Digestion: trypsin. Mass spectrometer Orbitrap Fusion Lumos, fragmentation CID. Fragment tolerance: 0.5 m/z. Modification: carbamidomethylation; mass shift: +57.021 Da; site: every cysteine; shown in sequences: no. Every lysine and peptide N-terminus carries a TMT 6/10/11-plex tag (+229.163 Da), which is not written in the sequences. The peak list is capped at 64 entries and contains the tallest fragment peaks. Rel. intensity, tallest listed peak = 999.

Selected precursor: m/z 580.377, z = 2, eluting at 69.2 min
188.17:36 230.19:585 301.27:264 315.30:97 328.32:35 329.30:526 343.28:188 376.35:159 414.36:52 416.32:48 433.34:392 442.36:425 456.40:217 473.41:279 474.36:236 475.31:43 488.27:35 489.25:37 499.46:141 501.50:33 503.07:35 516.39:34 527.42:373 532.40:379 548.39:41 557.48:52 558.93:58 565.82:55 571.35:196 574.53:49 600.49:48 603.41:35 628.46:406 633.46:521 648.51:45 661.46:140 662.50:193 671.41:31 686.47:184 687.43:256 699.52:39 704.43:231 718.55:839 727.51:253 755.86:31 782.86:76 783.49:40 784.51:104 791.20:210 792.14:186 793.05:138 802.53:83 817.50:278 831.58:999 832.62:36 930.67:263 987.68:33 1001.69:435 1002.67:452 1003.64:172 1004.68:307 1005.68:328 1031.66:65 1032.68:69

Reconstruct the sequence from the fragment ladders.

At charge 2+, a precursor m/z of 580.377 gives a neutral mass of 1158.739 Da.

y series read C-terminus first; origin at water plus a proton (19.018):
y1 376.35: +357.33 = K(+229.16)
y2 433.34: +56.99 = G
y3 532.40: +99.06 = V
y4 661.46: +129.06 = E
y5 718.55: +57.09 = G
y6 831.58: +113.03 = L/I
From the end of the y ladder to the whole peptide (MH+): 328.17 = V with the terminal +229.16

Reading from the N-terminal end, the b series starts at a proton (1.007):
b1 329.30: +328.29 = V with the terminal +229.16
b2 442.36: +113.06 = L/I
b3 499.46: +57.10 = G
b4 628.46: +129.00 = E
b5 727.51: +99.05 = V
b6 784.51: +57.00 = G
MH+ - H2O - last b ion: 357.23 = K(+229.16)

The matched peptide is VLGEVGK, calculated mass 1158.738 Da. The steps do not tell L from I, so the letters chosen there are not shown by the ladders.

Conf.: 99%
Ions assigned: y1 +K at 376.35, y2 +G at 433.34, y3 +V at 532.40, y4 +E at 661.46, y5 +G at 718.55, y6 +L at 831.58, b1 +V at 329.30, b2 +L at 442.36, b3 +G at 499.46, b4 +E at 628.46, b5 +V at 727.51, b6 +G at 784.51, a1 at 301.27, a2 at 414.36, a4 at 600.49, a5 at 699.52, parent-H2O(2+) at 571.35, y6 iso1 at 832.62